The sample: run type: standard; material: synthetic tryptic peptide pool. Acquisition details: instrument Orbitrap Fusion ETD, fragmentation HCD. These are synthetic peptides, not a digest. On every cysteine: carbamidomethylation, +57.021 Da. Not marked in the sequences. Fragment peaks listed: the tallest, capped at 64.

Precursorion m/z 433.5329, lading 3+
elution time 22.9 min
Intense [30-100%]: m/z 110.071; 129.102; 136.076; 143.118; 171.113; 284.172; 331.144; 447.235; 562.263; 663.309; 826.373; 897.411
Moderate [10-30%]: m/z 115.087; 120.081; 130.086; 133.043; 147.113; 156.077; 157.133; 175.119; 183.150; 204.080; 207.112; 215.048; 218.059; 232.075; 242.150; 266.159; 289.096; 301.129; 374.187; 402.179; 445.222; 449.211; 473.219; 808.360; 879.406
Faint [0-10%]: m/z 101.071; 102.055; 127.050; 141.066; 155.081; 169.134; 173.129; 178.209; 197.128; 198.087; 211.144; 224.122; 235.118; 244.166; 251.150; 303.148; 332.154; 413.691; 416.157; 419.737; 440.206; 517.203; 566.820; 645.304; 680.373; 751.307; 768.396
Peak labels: 110.071 is H immonium, 129.102 is y1-H2O, 130.086 is y1-NH3, 133.043 is C(cam) immonium, 136.076 is Y immonium, 143.118 is internal-GL-CO, 147.113 is y1, 171.113 is internal-GL, 204.080 is a2, 218.059 is internal-CG, 224.122 is y3++, 232.075 is b2, 242.150 is internal-GLA, 266.159 is y2-H2O, 284.172 is y2, 289.096 is b3, 301.129 is internal-YH, 331.144 is internal-CGL, 374.187 is a4, 402.179 is b4, 413.691 is y6++, 416.157 is internal-DYH, 440.206 is y7-H2O++, 445.222 is a5, 447.235 is y3, 449.211 is y7++, 473.219 is b5, 517.203 is internal-TDYH, 562.263 is y4, 645.304 is y5-H2O, 663.309 is y5, 808.360 is y6-H2O, 826.373 is y6, 879.406 is y7-H2O, 897.411 is y7
Peptide call: ACGLAYTDYHK
Match confidence: near certain, 99%
Formula: C57H83N15O18S; Calculated monoisotopic mass: 1297.5761 Da; Precursor mass error: +0.6 ppm; Explained intensity: 77%; Bonds covered: 9 of 10; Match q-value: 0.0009; Observed mass: 1297.577 Da; Termini: one end was not made by the enzyme; Residues the ladder does not order: A1-C2